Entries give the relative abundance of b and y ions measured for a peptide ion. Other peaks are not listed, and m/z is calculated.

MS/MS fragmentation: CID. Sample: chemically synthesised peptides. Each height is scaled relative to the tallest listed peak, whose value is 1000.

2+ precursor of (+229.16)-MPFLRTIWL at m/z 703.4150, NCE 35
-----
318.181	30 <y2>
361.211	350 <b1>
437.762	70 <b5++>
458.263	30 <b2>
474.787	50 <y7++>
488.286	60 <b6++>
523.313	30 <y8++>
544.828	110 <b7++>
605.332	70 <b3>
637.868	350 <b8++>
688.414	30 <y5>
718.416	60 <b4>
801.498	20 <y6>
874.517	10 <b5>
948.567	20 <y7>
1045.619	1000 <y8>
1088.649	70 <b7>
-----

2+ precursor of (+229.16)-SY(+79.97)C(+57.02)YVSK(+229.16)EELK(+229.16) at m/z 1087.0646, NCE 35
-----
376.276	210 <y1>
489.360	140 <y2>
560.232	40 <b2>
618.402	220 <y3>
713.846	30 <b7++>
720.263	40 <b3>
727.437	50 <y8++>
747.445	180 <y4>
807.452	20 <y9++>
842.888	60 <b9++>
883.326	110 <b4>
899.430	70 <b10++>
928.967	40 <y10++>
982.394	200 <b5>
1069.426	1000 <b6>
1104.703	160 <y5>
1191.735	260 <y6>
1290.803	70 <y7>
1426.684	40 <b7>
1453.867	40 <y8>
1555.727	60 <b8>
1613.897	80 <y9>
1684.769	70 <b9>
1797.854	90 <b10>
1856.927	10 <y10>
-----

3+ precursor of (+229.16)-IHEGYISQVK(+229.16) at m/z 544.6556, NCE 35
-----
302.205	40 <y3++>
305.182	10 <b3++>
333.692	90 <b4++>
343.254	10 <b1>
345.721	70 <y4++>
376.276	980 <y1>
402.263	60 <y5++>
415.224	530 <b5++>
471.766	510 <b6++>
475.344	710 <y2>
480.313	60 <b2>
483.795	20 <y6++>
512.305	20 <y7++>
515.282	420 <b7++>
579.311	400 <b8++>
603.403	500 <y3>
609.356	40 <b3>
628.845	1000 <b9++>
645.356	20 <y9++>
666.377	50 <b4>
690.435	640 <y4>
803.519	70 <y5>
829.441	180 <b5>
942.525	140 <b6>
1029.557	20 <b7>
-----

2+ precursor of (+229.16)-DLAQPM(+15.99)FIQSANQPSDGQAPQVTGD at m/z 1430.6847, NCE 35
-----
458.281	20 <b2>
529.318	60 <b3>
616.294	270 <y6>
657.377	300 <b4>
687.331	120 <y7>
872.411	50 <y9>
901.465	30 <b6>
987.438	20 <y10>
1048.533	70 <b7>
1161.618	290 <b8>
1171.523	990 <y12>
1289.676	310 <b9>
1299.581	100 <y13>
1376.708	80 <b10>
1413.624	50 <y14>
1447.745	100 <b11>
1484.661	50 <y15>
1561.788	180 <b12>
1571.693	170 <y16>
1689.847	1000 <b13>
1699.752	140 <y17>
1812.836	30 <y18>
1873.932	30 <b15>
1959.904	10 <y19>
1988.958	60 <b16>
-----

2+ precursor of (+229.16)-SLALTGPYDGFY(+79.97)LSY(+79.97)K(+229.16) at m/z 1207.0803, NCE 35
-----
376.276	110 <y1>
430.286	100 <b2>
501.323	200 <b3>
614.407	190 <b4>
619.305	50 <y2>
691.288	20 <y8++>
706.337	110 <y3>
715.455	200 <b5>
772.477	140 <b6>
819.422	170 <y4>
821.346	50 <y10++>
849.856	40 <y11++>
869.529	40 <b7>
900.380	40 <y12++>
956.922	40 <y13++>
992.441	60 <y14++>
1032.593	160 <b8>
1062.451	60 <y5>
1147.620	1000 <b9>
1209.520	20 <y6>
1266.541	870 <y7>
1351.710	70 <b11>
1381.568	70 <y8>
1544.631	90 <y9>
1594.739	60 <b12>
1641.684	50 <y10>
1698.706	130 <y11>
1707.823	20 <b13>
1794.855	30 <b14>
1799.753	80 <y12>
1912.837	40 <y13>
1983.874	30 <y14>
-----

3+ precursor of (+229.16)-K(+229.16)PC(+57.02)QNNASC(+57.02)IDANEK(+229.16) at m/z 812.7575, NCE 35
-----
294.218	30 <b1++>
376.276	210 <y1>
422.759	20 <b3++>
486.789	40 <b4++>
505.318	120 <y2>
543.810	120 <b5++>
583.290	10 <y8++>
587.428	550 <b1>
600.832	390 <b6++>
618.808	10 <y9++>
619.361	250 <y3>
636.350	560 <b7++>
679.866	410 <b8++>
684.481	20 <b2>
690.398	740 <y4>
759.882	460 <b9++>
796.880	10 <y12++>
805.425	220 <y5>
816.424	40 <b10++>
873.937	1000 <b11++>
876.896	10 <y13++>
909.456	200 <b12++>
918.509	240 <y6>
925.422	180 <y14++>
966.477	150 <b13++>
972.570	40 <b4>
1030.998	180 <b14++>
1078.540	180 <y7>
1086.613	50 <b5>
1165.572	250 <y8>
1200.656	30 <b6>
1236.609	80 <y9>
1271.693	50 <b7>
1350.652	30 <y10>
1358.725	30 <b8>
1464.695	20 <y11>
1592.754	10 <y12>
1849.837	30 <y14>
-----

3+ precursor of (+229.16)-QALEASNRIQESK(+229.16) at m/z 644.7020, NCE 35
-----
358.229	229 <b1>
376.276	104 <y1>
429.266	188 <b2>
463.308	375 <y2>
495.301	104 <y6++>
542.350	250 <b3>
550.307	188 <b8++>
552.322	62 <y7++>
592.350	229 <y3>
595.838	83 <y8++>
606.849	42 <b9++>
631.357	708 <y9++>
671.393	542 <b4>
695.878	208 <y10++>
720.409	229 <y4>
735.399	333 <b11++>
742.430	188 <b5>
752.420	312 <y11++>
778.915	104 <b12++>
787.939	1000 <y12++>
829.462	83 <b6>
833.493	208 <y5>
943.505	42 <b7>
-----

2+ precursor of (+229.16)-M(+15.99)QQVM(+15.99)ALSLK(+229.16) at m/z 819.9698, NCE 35
-----
376.276	500 <y1>
489.360	250 <y2>
576.392	1000 <y3>
689.476	250 <y4>
732.391	250 <b4>
760.513	500 <y5>
907.548	250 <y6>
1063.548	500 <b7>
-----

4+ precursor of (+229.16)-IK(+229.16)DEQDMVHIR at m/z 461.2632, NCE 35
-----
175.119	20 <y1>
213.135	90 <y3++>
262.669	60 <y4++>
288.203	80 <y2>
328.189	160 <y5++>
343.254	10 <b1>
350.760	70 <b2++>
385.703	20 <y6++>
408.273	130 <b3++>
425.262	410 <y3>
449.732	40 <y7++>
472.794	180 <b4++>
514.253	10 <y8++>
518.950	80 <b9+++>
524.330	210 <y4>
536.824	70 <b5++>
556.645	30 <b10+++>
594.337	1000 <b6++>
655.371	50 <y5>
659.857	270 <b7++>
700.512	20 <b2>
709.392	140 <b8++>
770.398	40 <y6>
-----

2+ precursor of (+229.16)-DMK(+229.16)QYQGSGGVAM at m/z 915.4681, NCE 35
-----
345.197	60 <b1>
476.238	10 <b2>
626.842	120 <b6++>
655.352	60 <b7++>
698.868	120 <b8++>
727.379	80 <b9++>
755.890	740 <b10++>
805.424	1000 <b11++>
833.496	30 <b3>
840.943	800 <b12++>
869.382	10 <y9>
961.554	40 <b4>
1124.617	50 <b5>
1252.676	80 <b6>
1309.698	20 <b7>
1354.699	10 <y11>
1485.739	70 <y12>
-----

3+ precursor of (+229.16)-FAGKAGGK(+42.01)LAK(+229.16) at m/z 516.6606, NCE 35
-----
317.200	20 <b4++>
352.718	10 <b5++>
365.755	60 <y4++>
376.276	430 <y1>
377.239	70 <b1>
381.229	20 <b6++>
394.266	20 <y5++>
409.740	20 <b7++>
422.776	30 <y6++>
447.313	1000 <y2>
448.276	190 <b2>
458.295	50 <y7++>
494.793	380 <b8++>
505.297	20 <b3>
551.335	250 <b9++>
560.397	710 <y3>
586.853	150 <b10++>
633.392	120 <b4>
704.429	100 <b5>
730.502	50 <y4>
761.451	70 <b6>
787.524	50 <y5>
818.472	40 <b7>
844.545	50 <y6>
988.578	10 <b8>
-----